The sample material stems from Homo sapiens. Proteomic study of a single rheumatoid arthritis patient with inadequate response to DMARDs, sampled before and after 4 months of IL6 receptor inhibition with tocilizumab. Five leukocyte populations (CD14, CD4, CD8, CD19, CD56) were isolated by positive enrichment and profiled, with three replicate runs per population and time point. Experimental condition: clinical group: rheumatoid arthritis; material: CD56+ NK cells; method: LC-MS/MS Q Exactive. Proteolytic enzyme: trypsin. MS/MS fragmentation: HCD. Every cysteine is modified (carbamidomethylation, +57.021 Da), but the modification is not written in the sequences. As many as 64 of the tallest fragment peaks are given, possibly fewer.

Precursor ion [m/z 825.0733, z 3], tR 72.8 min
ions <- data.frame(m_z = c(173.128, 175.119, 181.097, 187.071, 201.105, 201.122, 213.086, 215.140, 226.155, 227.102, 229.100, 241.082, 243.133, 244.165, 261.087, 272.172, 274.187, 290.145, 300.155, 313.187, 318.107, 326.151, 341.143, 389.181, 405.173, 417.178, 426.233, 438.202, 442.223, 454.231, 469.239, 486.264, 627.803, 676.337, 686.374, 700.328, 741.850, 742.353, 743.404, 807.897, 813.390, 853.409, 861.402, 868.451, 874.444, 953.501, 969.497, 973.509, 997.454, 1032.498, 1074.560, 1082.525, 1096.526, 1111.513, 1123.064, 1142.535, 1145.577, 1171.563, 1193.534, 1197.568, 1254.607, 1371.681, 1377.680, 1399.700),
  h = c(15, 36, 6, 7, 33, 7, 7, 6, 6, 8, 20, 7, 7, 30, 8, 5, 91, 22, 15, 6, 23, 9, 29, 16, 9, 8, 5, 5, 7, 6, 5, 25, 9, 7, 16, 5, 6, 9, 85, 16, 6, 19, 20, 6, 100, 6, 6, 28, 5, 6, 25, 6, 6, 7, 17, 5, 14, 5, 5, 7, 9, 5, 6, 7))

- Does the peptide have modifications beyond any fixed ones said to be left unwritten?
  Nope.

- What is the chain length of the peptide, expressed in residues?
  The peptide has 23 residues.

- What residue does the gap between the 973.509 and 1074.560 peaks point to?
  The difference is 101.051, which corresponds to threonine (T), residue mass 101.048.

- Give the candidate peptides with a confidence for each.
  MPPPTTKEDVTMATVMGSLPDVR
Est. probability: 99%

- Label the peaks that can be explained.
  internal VT-CO at 173.128, y1 at 175.119, a2 at 201.105, internal VT at 201.122, internal PD at 213.086, b2 at 229.100, y2 at 274.187, internal PTT at 300.155, b3 at 326.151, internal TVMG at 389.181, y4-NH3 at 469.239, y4 at 486.264, y6 at 686.374, b13^2 at 700.328, b14-H2O^2 at 741.850, b14-NH3^2 at 742.353, y7 at 743.404, y8 at 874.444, y9 at 973.509, b9 at 997.454, y10 at 1074.560, b10 at 1096.526, y21^2 at 1123.064, y11 at 1145.577, b11 at 1197.568, y13 at 1377.680

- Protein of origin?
  Polyunsaturated fatty acid lipoxygenase ALOX12 (ALOX12, P18054), residues 563 to 585.

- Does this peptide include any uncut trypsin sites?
  After K7; 1 in total.

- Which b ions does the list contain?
  b2, b3, b9, b10, b11 and b13.